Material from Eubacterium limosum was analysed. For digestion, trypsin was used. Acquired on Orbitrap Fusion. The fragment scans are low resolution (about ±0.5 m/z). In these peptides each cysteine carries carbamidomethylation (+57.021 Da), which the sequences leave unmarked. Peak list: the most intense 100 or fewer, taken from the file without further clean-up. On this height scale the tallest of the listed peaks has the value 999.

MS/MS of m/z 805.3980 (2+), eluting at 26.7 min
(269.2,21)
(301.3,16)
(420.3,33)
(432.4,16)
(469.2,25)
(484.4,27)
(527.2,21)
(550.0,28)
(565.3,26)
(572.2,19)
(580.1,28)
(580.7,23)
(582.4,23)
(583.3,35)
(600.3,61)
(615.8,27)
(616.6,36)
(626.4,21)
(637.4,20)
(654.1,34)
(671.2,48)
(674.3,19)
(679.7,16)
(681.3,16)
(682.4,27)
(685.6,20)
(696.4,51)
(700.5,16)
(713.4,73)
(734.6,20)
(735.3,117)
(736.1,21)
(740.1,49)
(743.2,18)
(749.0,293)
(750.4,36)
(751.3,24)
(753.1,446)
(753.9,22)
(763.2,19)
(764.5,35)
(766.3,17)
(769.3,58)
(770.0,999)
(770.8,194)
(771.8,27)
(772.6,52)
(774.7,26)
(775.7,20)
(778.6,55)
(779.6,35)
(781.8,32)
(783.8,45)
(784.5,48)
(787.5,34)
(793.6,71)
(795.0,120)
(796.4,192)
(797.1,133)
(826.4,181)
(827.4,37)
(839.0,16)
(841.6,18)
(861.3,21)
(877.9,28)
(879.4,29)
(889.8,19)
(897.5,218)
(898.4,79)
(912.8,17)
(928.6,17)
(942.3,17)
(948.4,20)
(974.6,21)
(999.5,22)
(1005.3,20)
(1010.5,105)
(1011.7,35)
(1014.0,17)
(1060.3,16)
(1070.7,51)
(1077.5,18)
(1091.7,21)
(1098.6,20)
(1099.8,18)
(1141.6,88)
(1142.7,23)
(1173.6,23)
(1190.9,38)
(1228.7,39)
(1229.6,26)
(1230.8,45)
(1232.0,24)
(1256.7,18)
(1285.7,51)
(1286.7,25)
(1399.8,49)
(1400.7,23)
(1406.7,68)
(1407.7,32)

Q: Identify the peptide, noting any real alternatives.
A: {"IPNGSMIAGSYVTDGK": 0.99}

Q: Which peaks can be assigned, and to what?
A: 420.3 (y4), 682.4 (y6), 826.4 (y8), 897.5 (y9), 1010.5 (y10), 1141.6 (y11), 1228.7 (y12), 1285.7 (y13), 749.0 (y15²⁺), 469.2 (b5), 600.3 (b6), 713.4 (b7), 784.5 (b8), 1091.7 (b11), 1406.7 (b14), 879.4 (y9-H2O), 583.3 (b6-NH3), 696.4 (b7-NH3), 1173.6 (b12-NH3), 796.4 (parent-H2O²⁺), 827.4 (y8 13C), 898.4 (y9 13C), 1011.7 (y10 13C), 1142.7 (y11 13C), 1229.6 (y12 13C), 1286.7 (y13 13C), 1407.7 (b14 13C)